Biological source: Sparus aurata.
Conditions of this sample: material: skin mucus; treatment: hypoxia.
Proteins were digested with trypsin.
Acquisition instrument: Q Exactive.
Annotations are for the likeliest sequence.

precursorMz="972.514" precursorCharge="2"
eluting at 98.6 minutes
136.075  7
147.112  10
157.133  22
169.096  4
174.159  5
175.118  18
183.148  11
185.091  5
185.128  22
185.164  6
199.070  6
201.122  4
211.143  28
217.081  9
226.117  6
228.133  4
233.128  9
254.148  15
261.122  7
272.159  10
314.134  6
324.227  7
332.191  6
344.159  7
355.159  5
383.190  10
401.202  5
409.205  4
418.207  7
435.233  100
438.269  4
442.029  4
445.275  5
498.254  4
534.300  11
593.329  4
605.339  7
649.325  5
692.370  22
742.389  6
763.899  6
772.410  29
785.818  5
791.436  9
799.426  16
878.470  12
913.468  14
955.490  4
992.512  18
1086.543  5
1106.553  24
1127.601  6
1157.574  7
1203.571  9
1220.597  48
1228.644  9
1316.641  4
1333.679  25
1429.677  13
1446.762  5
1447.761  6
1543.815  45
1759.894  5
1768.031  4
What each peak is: 175.118 is y1; 435.233 is y3; 534.300 is y4; 605.339 is y5; 692.370 is y6; 791.436 is y7; 878.470 is y8; 992.512 is y9; 1106.553 is y10; 1220.597 is y11; 1333.679 is y12; 1446.762 is y13; 1543.815 is y14; 772.410 is y14²⁺; 1759.894 is y16; 185.128 is b2; 272.159 is b3; 401.202 is b4; 498.254 is b5; 418.207 is y3-NH3; 1203.571 is y11-NH3; 763.899 is y14-NH3²⁺; 254.148 is b3-H2O; 383.190 is b4-H2O; 593.329 is b6-H2O; 157.133 is a2; 183.148 is PL-CO internal; 199.070 is SE-H2O internal; 201.122 is LS internal; 211.143 is PL internal; 217.081 is SE internal; 228.133 is LN internal; 233.128 is PY-CO internal; 261.122 is PY internal; 314.134 is SEP internal; 324.227 is PLL internal; 438.269 is PLLN internal; 136.075 is immonium Y; 1447.761 is y13 iso1
Likeliest peptide: ALSEPLLNNNSVSAVPYR
Match confidence: near certain
Formula: C85H138N24O28; Bonds covered: 15 of 17; From protein: BAR/IMD domain-containing adapter protein 2-like 1 (BAIAP2L1, A0A671XGS5); Location: 384-401; Organism: Sparus aurata; Precursor neutral mass: 1943.013 Da
Probable co-eluting peptide: IVQTYHVNMAGTNPYTTINPQEINAK, 3+, precursor 973.16. Ions: 147.112 is y1; 332.191 is y3; 445.275 is y4; 742.389 is b6; 799.426 is y7; 913.468 is y8; 955.490 is b8; 1127.601 is y10; 1157.574 is b10; 1228.644 is y11; 1429.677 is b13